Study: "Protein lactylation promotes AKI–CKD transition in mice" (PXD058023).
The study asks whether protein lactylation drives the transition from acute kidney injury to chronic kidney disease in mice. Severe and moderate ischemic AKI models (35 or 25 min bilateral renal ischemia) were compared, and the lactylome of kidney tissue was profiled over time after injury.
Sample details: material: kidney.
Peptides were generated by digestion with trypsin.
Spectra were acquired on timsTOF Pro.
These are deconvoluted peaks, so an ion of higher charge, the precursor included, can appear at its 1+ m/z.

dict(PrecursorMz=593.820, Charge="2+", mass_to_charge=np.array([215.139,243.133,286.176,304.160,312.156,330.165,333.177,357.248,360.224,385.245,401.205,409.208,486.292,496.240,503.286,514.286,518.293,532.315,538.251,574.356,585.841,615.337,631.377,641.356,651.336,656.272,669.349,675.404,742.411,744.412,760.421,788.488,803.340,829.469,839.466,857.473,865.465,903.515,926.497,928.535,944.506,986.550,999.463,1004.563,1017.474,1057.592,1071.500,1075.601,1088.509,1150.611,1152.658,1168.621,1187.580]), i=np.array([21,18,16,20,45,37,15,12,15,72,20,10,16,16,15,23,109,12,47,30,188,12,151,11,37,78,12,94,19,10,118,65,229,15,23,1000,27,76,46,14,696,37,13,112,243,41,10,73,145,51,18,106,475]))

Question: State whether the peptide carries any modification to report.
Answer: Yes, this peptide carries hydroxyisobutyrylation on K7.

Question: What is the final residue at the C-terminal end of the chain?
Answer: It is arginine (R).

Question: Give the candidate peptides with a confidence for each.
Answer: ELSPELK[hydroxyisobutyryl]ER 90%

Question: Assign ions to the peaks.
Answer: 215.139 [a_2], 243.133 [b_2], 304.160 [y_2], 312.156 [b_3-H2O], 330.165 [b_3], 409.208 [b_4-H2O], 518.293 [y_3], 538.251 [b_5-H2O], 631.377 [y_4], 651.336 [b_6-H2O], 669.349 [b_6], 742.411 [y_5-H2O], 760.421 [y_5], 839.466 [y_6-H2O], 857.473 [y_6], 865.465 [b_7-H2O], 926.497 [y_7-H2O], 944.506 [y_7], 1057.592 [y_8]

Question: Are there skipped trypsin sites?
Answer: None were missed.